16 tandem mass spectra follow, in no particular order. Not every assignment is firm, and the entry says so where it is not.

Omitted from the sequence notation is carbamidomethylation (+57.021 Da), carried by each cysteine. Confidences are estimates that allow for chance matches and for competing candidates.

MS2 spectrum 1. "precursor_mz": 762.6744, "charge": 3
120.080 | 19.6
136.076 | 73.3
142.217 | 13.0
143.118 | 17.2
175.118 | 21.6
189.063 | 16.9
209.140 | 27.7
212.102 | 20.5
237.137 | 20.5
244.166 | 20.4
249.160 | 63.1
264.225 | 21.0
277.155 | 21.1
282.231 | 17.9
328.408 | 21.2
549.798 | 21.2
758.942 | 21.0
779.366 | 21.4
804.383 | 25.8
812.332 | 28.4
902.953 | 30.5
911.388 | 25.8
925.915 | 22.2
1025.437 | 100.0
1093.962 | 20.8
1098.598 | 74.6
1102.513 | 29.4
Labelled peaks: none made
Assignment: not identified
Observed mass: 2285.001 Da

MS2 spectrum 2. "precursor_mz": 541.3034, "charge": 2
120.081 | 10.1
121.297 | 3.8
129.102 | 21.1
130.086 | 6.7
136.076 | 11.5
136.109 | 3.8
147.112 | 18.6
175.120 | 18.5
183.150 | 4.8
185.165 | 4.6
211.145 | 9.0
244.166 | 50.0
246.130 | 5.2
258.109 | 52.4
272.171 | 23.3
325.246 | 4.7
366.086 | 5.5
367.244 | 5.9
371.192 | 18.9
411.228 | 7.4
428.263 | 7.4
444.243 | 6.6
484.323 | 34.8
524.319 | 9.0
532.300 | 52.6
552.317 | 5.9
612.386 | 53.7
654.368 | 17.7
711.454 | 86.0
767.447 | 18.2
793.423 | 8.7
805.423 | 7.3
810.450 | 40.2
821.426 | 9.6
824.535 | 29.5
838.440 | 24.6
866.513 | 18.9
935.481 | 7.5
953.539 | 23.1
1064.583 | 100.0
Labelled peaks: none made
Assignment: unidentified
Observed mass: 1080.592 Da

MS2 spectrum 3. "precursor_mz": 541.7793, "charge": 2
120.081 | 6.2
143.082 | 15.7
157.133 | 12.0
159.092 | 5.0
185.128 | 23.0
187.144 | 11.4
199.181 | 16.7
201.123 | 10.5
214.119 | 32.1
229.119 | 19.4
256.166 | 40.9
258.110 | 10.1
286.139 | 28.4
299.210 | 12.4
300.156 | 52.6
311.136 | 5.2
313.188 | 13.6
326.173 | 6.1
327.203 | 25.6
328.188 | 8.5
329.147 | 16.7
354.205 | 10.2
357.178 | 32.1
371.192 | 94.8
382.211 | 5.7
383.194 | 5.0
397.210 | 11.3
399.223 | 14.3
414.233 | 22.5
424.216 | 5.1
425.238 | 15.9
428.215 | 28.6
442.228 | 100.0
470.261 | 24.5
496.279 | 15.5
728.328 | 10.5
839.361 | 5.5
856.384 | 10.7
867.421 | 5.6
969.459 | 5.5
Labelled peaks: none made
Assignment: unidentified
Observed mass: 1081.544 Da

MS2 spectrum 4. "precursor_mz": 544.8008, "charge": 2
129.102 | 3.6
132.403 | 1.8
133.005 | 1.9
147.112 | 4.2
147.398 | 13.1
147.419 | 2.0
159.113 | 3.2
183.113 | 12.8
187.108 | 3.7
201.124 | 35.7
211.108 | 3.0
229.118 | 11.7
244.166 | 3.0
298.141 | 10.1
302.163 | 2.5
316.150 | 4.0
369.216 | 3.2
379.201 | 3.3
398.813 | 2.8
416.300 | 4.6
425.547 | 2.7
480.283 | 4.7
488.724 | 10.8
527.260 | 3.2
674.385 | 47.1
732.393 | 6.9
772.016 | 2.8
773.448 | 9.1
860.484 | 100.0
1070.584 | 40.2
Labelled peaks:
y7: 860.484
y5: 674.385
a2: 201.124
b2: 229.118
b3-H2O: 298.141
y6: 773.448
y8 2+: 480.283
y3: 416.300
y1: 147.112
b3: 316.150
int. VS: 187.108
y1-H2O: 129.102
int. VS-CO: 159.113
b2-H2O: 211.108
Assignment: EVSVEELRK
Confidence: high
Calculated monoisotopic mass: 1087.5873 Da
Cleavages seen: 6 of 8
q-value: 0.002
Observed mass: 1087.587 Da

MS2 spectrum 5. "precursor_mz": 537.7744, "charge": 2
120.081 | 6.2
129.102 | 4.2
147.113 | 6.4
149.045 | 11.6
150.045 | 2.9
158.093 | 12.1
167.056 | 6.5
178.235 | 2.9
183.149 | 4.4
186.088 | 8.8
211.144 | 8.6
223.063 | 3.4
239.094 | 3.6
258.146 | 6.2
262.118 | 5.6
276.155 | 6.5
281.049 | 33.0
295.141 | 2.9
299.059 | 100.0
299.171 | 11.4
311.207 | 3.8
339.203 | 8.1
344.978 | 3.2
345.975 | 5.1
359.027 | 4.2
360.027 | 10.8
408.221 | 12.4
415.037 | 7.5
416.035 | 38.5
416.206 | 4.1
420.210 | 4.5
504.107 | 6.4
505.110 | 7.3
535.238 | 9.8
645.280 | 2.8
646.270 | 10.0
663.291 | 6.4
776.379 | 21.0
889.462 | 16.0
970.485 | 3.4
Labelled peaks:
y6: 776.379
y7: 889.462
a2: 158.093
b3: 299.171
b2: 186.088
y1: 147.113
y1-H2O: 129.102
Assignment: NAIEEKENK
Confidence: low
Observed mass: 1073.534 Da

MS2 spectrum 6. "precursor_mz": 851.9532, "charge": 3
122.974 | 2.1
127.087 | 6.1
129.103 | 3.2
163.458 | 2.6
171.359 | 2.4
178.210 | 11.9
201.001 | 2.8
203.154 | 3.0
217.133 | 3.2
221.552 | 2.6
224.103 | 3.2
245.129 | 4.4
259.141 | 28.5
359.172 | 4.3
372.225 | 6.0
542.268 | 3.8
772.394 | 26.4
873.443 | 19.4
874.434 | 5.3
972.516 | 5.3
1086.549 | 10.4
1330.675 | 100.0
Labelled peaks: none made
Assignment: none found
Observed mass: 2552.838 Da

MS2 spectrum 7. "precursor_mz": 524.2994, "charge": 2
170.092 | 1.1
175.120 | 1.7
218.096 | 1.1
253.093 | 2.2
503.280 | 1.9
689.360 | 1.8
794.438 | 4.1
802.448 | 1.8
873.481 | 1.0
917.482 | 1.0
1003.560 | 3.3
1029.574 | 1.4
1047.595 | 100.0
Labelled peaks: none made
Assignment: no peptide assigned
Observed mass: 1046.584 Da

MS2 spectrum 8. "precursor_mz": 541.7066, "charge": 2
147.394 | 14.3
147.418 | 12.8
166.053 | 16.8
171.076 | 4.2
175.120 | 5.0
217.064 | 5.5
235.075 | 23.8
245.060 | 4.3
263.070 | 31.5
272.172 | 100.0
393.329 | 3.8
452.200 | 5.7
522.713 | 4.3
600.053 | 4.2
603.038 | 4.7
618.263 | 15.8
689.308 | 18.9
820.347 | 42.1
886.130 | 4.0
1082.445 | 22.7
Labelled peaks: none made
Assignment: no peptide assigned
Observed mass: 1081.399 Da

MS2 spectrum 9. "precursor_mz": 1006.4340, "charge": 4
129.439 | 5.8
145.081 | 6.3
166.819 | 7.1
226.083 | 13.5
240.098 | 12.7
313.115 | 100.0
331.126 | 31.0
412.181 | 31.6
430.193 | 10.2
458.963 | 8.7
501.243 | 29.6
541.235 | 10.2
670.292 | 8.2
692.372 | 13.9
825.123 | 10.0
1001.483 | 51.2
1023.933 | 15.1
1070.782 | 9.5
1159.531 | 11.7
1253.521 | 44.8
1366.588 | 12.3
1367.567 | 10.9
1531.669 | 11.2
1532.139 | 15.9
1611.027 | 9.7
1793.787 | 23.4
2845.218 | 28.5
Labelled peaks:
b3-H2O: 313.115
y9: 1001.483
b4-H2O: 412.181
b3: 331.126
y9 2+: 501.243
y24: 2845.218
y15: 1793.787
y6: 692.372
b2-H2O: 226.083
y23 2+: 1366.588
b5-H2O: 541.235
b4: 430.193
Assignment: [Acetyl]-SNSVEQQFSELNLSQEDHDQYEQEDHGDQSRSSK
Confidence: low
Observed mass: 4021.707 Da

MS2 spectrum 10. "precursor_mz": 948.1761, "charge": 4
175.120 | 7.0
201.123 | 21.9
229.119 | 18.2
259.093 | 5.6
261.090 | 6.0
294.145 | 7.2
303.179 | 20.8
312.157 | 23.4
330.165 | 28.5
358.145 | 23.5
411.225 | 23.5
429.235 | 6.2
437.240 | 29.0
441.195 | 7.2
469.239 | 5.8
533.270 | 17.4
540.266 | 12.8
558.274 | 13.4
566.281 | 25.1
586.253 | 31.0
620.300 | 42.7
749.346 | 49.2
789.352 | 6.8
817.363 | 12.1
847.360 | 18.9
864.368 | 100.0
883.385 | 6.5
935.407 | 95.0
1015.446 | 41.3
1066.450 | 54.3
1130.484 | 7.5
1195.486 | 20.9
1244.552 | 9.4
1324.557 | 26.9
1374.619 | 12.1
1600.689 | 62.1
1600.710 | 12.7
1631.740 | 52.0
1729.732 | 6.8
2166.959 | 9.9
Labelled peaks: none made
Assignment: not identified
Observed mass: 3788.675 Da

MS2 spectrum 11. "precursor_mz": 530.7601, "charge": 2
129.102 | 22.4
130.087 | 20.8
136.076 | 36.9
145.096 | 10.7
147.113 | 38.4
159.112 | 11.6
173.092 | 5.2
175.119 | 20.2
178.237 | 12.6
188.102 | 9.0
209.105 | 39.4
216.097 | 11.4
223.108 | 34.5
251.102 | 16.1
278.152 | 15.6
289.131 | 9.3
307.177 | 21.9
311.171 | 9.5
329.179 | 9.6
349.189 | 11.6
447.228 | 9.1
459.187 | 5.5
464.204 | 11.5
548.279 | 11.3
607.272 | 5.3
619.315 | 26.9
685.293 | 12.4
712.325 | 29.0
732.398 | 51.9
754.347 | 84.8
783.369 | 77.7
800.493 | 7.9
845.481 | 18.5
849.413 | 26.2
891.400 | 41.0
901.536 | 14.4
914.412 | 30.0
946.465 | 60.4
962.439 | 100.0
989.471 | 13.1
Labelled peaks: none made
Assignment: no peptide assigned
Observed mass: 1059.506 Da

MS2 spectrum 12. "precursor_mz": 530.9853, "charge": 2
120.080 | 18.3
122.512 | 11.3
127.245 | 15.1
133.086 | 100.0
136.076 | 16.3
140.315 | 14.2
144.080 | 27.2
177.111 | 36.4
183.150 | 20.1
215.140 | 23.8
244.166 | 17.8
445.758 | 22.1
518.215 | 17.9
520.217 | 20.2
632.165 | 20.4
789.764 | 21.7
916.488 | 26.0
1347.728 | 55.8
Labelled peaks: none made
Assignment: unidentified
Observed mass: 1059.956 Da

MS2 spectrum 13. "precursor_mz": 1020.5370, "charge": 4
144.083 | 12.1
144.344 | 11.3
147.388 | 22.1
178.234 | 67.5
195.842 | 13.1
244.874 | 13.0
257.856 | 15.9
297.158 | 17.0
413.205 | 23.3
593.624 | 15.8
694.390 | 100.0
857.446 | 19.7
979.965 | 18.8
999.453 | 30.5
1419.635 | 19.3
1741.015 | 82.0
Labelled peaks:
y6: 694.390
y16: 1741.015
b4: 413.205
y7: 857.446
int. PQA: 297.158
Assignment: PSIDVLPPPGPPMEM[Oxidation]PLEEPQAPPPPVIGIIYPPPEVR
Confidence: very low
Runners-up: PSIDVLPPPGPPM[Oxidation]EMPLEEPQAPPPPVIGIIYPPPEVR (very low)
The fragments leave the site open.
Observed mass: 4078.119 Da

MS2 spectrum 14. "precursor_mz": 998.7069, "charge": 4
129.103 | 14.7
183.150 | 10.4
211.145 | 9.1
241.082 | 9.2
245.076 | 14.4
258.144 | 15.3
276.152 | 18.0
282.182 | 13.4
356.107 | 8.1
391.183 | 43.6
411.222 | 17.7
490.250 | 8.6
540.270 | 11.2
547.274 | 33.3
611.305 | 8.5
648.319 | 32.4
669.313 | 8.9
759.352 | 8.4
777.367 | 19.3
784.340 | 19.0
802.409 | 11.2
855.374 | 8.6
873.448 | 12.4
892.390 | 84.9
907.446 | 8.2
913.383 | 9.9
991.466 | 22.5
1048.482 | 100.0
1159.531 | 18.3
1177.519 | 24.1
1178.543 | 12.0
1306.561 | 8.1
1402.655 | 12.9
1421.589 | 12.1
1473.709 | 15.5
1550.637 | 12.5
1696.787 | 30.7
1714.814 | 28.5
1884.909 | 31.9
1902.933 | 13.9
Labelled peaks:
y10: 1048.482
y8: 892.390
y3: 391.183
y5: 547.274
y6: 648.319
b21-H2O: 1884.909
b19-H2O: 1714.814
y11: 1177.519
y9: 991.466
y7: 777.367
b12: 1159.531
y2: 276.152
int. PIAE: 411.222
b16: 1473.709
y2-H2O: 258.144
y1-H2O: 129.103
int. ED: 245.076
b21: 1902.933
int. API: 282.182
b15: 1402.655
y14: 1550.637
b9: 873.448
y13: 1421.589
int. PIAEE: 540.270
b8: 802.409
int. PI-CO: 183.150
int. PI: 211.145
int. PIAEEE: 669.313
y4: 490.250
y7-H2O: 759.352
b20-H2O 2+: 907.446
y12: 1306.561
Assignment: FKAPESAAAGNDATAAGTTVAPIAEEEDEEGVDETGVDEK
Confidence: high
Calculated monoisotopic mass: 3990.7978 Da
Cleavages seen: 19 of 39
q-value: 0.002
Observed mass: 3990.798 Da

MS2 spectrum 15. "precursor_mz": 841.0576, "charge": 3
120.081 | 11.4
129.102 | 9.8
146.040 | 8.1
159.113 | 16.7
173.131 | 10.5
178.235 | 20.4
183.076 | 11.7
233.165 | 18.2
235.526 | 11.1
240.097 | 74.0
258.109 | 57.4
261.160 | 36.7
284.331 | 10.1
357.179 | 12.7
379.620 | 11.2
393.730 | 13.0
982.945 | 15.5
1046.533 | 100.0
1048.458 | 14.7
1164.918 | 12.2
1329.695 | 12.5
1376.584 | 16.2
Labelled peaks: none made
Assignment: no confident match
Observed mass: 2520.151 Da

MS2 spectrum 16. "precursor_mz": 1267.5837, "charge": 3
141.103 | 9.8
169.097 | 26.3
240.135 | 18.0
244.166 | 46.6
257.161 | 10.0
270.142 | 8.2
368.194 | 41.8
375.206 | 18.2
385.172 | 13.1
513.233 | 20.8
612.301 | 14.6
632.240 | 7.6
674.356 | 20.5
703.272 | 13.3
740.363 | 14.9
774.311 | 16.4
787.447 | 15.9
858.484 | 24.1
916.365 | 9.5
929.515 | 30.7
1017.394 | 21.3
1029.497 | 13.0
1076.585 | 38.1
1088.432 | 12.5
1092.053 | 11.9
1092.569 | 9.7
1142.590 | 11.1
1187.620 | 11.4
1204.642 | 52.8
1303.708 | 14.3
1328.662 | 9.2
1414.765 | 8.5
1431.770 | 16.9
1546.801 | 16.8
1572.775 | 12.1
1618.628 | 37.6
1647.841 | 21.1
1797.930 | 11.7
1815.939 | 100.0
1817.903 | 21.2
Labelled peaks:
y17: 1815.939
y11: 1204.642
y2: 244.166
int. PAAQ: 368.194
y10: 1076.585
b19: 1618.628
y9: 929.515
int. PA: 169.097
y8: 858.484
b12: 1017.394
y15: 1647.841
int. PATDQ: 513.233
y6: 674.356
y3: 375.206
int. PAA: 240.135
y13: 1431.770
y14: 1546.801
b9: 774.311
y7: 787.447
int. PATDQV: 612.301
y12: 1303.708
b8: 703.272
int. SAEP: 385.172
b13: 1088.432
y21 2+: 1092.053
y17-H2O: 1797.930
y11-NH3: 1187.620
int. PA-CO: 141.103
y26 2+: 1328.662
b7: 632.240
Assignment: AMAGGDEAAGGEAGADSAEPAAQPATDQVQFAALGELMPK
Confidence: very high
Calculated monoisotopic mass: 3799.7305 Da
Cleavages seen: 20 of 39
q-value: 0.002
Observed mass: 3799.729 Da

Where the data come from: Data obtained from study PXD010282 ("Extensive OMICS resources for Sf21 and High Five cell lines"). Species listed for the study: Spodoptera frugiperda and Trichoplusia ni. The proteins underwent trypsin digestion. Multiply charged fragments may be listed at their singly charged m/z, since the data were charge-deconvoluted.